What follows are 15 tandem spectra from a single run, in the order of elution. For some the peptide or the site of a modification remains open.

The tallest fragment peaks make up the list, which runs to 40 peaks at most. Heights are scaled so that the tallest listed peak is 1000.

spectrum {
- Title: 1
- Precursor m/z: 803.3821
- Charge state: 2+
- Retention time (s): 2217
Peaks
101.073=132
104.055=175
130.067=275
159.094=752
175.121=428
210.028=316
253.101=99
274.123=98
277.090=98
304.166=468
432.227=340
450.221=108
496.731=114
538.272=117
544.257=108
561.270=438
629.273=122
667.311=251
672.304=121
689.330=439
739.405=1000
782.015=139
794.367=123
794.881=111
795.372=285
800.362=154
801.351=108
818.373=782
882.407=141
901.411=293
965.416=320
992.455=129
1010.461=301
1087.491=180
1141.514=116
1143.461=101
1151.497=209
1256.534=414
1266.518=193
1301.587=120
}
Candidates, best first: no reliable match
Precursor neutral mass: 1604.750 Da

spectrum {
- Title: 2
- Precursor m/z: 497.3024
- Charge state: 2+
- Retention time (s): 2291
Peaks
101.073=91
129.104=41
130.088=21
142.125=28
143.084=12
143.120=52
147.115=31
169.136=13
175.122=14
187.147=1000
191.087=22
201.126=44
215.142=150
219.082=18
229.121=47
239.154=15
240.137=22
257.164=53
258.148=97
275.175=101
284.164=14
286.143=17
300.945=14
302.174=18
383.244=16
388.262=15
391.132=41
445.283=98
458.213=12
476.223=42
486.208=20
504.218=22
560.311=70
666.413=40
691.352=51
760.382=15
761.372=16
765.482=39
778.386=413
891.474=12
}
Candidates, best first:
1) VEVGIAHIR (prob. 0.35)
2) IANHLGLQK (prob. 0.25)
Precursor neutral mass: 992.590 Da
Matched peaks, assuming the first:
- 175.122: y1
- 201.126: a2
- 229.121: b2
- 383.244: y7 2+
- 666.413: y6
- 765.482: y7

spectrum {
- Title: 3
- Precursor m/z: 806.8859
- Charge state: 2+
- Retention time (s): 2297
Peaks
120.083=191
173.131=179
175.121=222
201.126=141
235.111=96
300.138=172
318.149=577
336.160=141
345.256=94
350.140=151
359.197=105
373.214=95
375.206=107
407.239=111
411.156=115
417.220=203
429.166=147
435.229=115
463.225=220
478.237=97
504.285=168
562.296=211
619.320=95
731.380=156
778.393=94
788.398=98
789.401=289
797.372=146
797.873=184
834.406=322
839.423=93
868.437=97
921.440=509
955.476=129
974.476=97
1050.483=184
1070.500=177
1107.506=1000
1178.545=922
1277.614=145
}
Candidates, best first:
1) FSTVAGESGSADTLRD (prob. 0.99)
Explained intensity: 60%; Precursor neutral mass: 1611.757 Da; Order taken from the database: F1-S2, G9-D12, T13-D16
Matched peaks:
- 120.083: imm(F)
- 173.131: internal TV-CO
- 201.126: internal TV
- 235.111: b2
- 318.149: b3-H2O
- 336.160: b3
- 359.197: internal STVA
- 417.220: b4-H2O
- 435.229: b4
- 504.285: y4
- 834.406: y8
- 921.440: y9
- 1050.483: y10
- 1107.506: y11
- 1178.545: y12
- 1277.614: y13

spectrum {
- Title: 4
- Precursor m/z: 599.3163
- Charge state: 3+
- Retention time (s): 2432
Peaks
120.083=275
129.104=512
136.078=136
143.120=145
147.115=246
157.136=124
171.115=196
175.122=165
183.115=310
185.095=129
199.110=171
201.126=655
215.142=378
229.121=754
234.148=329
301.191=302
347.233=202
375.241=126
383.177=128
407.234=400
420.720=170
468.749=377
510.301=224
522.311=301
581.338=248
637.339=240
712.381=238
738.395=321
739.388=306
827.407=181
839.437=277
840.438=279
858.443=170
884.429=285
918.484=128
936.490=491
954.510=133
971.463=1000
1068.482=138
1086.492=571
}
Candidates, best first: unidentified
Precursor neutral mass: 1794.927 Da

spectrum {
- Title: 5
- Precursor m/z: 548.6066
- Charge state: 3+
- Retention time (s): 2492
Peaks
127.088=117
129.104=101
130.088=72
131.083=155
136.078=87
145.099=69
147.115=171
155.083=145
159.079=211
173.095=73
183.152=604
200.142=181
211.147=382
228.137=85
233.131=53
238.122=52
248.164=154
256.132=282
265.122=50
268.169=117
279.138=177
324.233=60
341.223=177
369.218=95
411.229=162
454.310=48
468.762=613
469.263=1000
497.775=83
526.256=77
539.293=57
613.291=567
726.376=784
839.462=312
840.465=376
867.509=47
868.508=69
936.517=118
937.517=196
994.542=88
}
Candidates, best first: no peptide assigned
Precursor neutral mass: 1642.798 Da

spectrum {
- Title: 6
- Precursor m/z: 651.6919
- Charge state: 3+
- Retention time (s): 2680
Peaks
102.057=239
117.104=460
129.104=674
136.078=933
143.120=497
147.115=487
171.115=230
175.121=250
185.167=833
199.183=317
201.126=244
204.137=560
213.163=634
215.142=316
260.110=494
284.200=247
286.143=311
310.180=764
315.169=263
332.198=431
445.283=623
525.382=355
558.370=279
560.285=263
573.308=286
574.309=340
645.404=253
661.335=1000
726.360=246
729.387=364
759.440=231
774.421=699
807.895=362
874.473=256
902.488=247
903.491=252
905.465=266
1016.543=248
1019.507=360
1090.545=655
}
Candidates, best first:
1) KIGIIYSSSEDNSIIQGK picked at isotope +1 (prob. 0.99)
Explained intensity: 40%; Protein match: Tryptophan ABC transporter substrate-binding protein (trpX, A0AAW9K018); Precursor neutral mass: 1952.054 Da (M+1 peak); Order taken from the database: K1-I5, Y6-S8, S9-E10
Matched peaks:
- 102.057: imm(E)
- 129.104: y1-H2O
- 136.078: imm(Y)
- 147.115: y1
- 204.137: y2
- 284.200: internal IGI
- 315.169: y3-NH3
- 332.198: y3
- 445.283: y4
- 525.382: b5
- 558.370: y5
- 645.404: y6
- 759.440: y7
- 874.473: y8
- 903.491: b17 2+
- 1090.545: y10

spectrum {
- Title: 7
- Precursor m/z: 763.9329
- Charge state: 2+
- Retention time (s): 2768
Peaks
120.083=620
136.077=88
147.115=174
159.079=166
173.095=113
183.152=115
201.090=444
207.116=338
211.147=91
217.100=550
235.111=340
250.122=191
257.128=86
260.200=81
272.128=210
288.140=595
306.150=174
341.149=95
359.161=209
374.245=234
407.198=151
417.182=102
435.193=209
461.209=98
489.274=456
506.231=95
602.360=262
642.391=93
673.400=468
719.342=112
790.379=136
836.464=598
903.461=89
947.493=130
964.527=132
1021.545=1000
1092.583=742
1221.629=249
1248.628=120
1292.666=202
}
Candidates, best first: no reliable match
Precursor neutral mass: 1525.851 Da

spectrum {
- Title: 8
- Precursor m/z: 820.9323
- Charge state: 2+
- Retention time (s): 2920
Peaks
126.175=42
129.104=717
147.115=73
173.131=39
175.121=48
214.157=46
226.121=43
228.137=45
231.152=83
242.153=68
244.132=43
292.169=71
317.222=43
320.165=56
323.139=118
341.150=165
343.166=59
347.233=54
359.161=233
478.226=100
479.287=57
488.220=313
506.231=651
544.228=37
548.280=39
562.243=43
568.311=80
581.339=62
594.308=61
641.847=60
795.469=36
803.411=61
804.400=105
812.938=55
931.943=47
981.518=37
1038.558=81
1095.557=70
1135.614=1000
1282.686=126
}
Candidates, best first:
1) DDKFPGGETLTYGLK (prob. 0.90)
Explained intensity: 71%; Protein match: BMP family protein (RAK27_06530, A0AAW9JUP6); Precursor neutral mass: 1639.850 Da; Order taken from the database: D1-K3, G6-E8, T9-L10, T11-Y12, G13-L14
Matched peaks:
- 129.104: y1-H2O
- 147.115: y1
- 244.132: internal DK
- 317.222: y3
- 341.150: b3-H2O
- 359.161: b3
- 488.220: b4-H2O
- 506.231: b4
- 568.311: y11 2+
- 581.339: y5
- 641.847: y12 2+
- 795.469: y7
- 1038.558: y10
- 1135.614: y11
- 1282.686: y12

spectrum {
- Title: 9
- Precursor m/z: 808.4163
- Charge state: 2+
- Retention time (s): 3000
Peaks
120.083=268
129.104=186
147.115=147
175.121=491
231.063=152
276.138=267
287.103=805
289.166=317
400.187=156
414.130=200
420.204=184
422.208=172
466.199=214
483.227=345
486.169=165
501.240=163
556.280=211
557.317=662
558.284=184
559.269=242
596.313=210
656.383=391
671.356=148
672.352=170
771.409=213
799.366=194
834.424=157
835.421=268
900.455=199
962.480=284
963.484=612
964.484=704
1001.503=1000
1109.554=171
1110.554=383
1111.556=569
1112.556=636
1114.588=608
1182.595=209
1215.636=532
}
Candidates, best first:
1) DGNLTITEDVPLGDR picked at isotope +1 (prob. 0.99)
Explained intensity: 44%; Protein match: P-type Ca(2+) transporter (RAK27_07085, A0AAW9K1W7); Precursor neutral mass: 1614.818 Da (M+1 peak); Order taken from the database: D1-N3, P11-D14
Matched peaks:
- 175.121: y1
- 287.103: b3
- 400.187: b4
- 483.227: b5-H2O
- 501.240: b5
- 557.317: y5
- 596.313: b6-H2O
- 656.383: y6
- 771.409: y7
- 900.455: y8
- 1001.503: y9
- 1114.588: y10
- 1215.636: y11

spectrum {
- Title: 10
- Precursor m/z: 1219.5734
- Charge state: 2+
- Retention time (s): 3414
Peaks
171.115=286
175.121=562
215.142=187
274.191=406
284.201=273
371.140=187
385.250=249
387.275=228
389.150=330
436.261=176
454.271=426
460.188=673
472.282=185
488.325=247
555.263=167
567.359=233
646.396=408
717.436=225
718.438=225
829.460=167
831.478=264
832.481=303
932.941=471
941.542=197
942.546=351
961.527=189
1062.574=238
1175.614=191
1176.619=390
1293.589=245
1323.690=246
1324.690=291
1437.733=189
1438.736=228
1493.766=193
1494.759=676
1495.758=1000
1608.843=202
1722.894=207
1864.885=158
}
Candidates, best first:
1) DSWALPGGFVNPTESTNESC(cam)LR picked at isotope +1 (prob. 0.60)
Precursor neutral mass: 2437.132 Da (M+1 peak)
Matched peaks:
- 175.121: y1
- 371.140: b3-H2O
- 389.150: b3
- 460.188: b4
- 555.263: b5-H2O
- 932.941: y17 2+
- 1293.589: y11
- 1864.885: y17

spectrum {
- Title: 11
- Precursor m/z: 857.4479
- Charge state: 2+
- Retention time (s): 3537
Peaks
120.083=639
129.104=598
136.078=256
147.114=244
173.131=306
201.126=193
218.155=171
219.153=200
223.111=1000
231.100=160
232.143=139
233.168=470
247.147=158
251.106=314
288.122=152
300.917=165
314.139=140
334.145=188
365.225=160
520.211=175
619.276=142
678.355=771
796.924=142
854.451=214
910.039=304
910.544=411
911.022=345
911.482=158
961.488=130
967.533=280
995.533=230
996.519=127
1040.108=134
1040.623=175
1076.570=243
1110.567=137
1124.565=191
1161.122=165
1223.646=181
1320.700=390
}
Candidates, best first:
1) VFENFSTIDLLSDGR picked at isotope +1 (prob. 0.35)
Precursor neutral mass: 1712.881 Da (M+1 peak)
Matched peaks:
- 120.083: imm(F)
- 219.153: a2
- 232.143: y2
- 247.147: b2
- 619.276: b5-H2O
- 1076.570: y10
- 1223.646: y11

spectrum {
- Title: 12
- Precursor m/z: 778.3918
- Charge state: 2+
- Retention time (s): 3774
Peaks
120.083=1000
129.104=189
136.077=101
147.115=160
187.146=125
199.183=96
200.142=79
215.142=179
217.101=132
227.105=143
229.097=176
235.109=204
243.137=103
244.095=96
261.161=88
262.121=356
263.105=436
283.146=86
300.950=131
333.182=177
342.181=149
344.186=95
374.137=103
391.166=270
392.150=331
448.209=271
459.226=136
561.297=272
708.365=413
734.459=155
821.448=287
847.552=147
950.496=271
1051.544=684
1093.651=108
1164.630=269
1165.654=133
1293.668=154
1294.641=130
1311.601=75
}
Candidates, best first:
1) FN(deam)ELTELFLDADK (prob. 0.90)
Explained intensity: 70%; Protein match: FMN dependent NADH:quinone oxidoreductase (azoR, A0AAW9JPA9); Precursor neutral mass: 1554.769 Da; Order taken from the database: F1-N2
Matched peaks:
- 120.083: imm(F)
- 129.104: y1-H2O
- 147.115: y1
- 187.146: internal LT-CO
- 215.142: internal LT
- 235.109: a2
- 243.137: internal EL
- 261.161: internal LF
- 263.105: b2
- 333.182: y3
- 344.186: internal ELT
- 374.137: b3-H2O
- 392.150: b3
- 448.209: y4
- 561.297: y5
- 708.365: y6
- 821.448: y7
- 950.496: y8
- 1051.544: y9
- 1164.630: y10
- 1293.668: y11
- 1294.641: b11

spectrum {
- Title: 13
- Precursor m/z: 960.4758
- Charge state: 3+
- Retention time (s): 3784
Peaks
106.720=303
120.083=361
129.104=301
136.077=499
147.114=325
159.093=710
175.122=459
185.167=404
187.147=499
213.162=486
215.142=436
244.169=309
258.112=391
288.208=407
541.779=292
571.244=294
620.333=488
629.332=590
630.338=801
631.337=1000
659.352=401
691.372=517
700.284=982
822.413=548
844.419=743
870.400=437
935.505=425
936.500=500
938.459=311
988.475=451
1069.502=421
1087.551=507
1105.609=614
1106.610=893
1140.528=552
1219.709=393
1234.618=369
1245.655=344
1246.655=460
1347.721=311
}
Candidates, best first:
1) LIHWASPNYIETWQAMEELYEAGK (prob. 0.60)
Precursor neutral mass: 2878.406 Da
Matched peaks:
- 129.104: y1-H2O
- 136.077: imm(Y)
- 147.114: y1
- 159.093: imm(W)
- 541.779: b9 2+
- 938.459: y8
- 1069.502: y9
- 1140.528: y10

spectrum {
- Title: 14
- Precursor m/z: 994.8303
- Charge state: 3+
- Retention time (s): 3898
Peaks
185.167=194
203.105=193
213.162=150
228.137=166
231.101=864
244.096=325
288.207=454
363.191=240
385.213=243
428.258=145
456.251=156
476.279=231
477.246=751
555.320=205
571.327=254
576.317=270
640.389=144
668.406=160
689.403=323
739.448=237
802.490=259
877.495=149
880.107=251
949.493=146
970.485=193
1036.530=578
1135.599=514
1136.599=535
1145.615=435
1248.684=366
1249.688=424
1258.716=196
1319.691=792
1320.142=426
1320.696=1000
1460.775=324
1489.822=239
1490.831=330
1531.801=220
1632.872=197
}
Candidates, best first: no peptide assigned
Precursor neutral mass: 2981.469 Da

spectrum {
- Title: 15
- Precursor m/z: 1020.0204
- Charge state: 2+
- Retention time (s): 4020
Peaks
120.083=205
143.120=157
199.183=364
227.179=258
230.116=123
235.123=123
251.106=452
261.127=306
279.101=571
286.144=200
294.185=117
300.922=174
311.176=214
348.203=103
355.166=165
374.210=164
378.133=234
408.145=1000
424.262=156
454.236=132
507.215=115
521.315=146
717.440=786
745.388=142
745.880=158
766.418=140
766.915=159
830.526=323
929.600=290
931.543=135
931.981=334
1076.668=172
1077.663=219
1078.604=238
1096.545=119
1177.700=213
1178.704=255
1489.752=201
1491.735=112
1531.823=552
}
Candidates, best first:
1) DYEVPADAVFSIQDLIDK picked at isotope +1 (prob. 0.60)
Precursor neutral mass: 2038.026 Da (M+1 peak)
Matched peaks:
- 120.083: imm(F)
- 251.106: a2
- 279.101: b2
- 286.144: internal DAV
- 355.166: internal PADA
- 408.145: b3
- 454.236: internal PADAV
- 507.215: b4
- 766.418: y14 2+
- 766.915: y14 2+ M+1
- 1531.823: y14

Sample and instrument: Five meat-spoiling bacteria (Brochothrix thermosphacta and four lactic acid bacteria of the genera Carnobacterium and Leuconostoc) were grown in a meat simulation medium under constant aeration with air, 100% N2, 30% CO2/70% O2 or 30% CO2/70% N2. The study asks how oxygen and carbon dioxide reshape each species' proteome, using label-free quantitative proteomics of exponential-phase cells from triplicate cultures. Sample details: material: bacterial cells; medium: meat simulation medium; time: exponential growth phase. Enzyme used for proteolysis: trypsin. For these measurements the instrument was Q Exactive HF-X and fragmentation was done by HCD.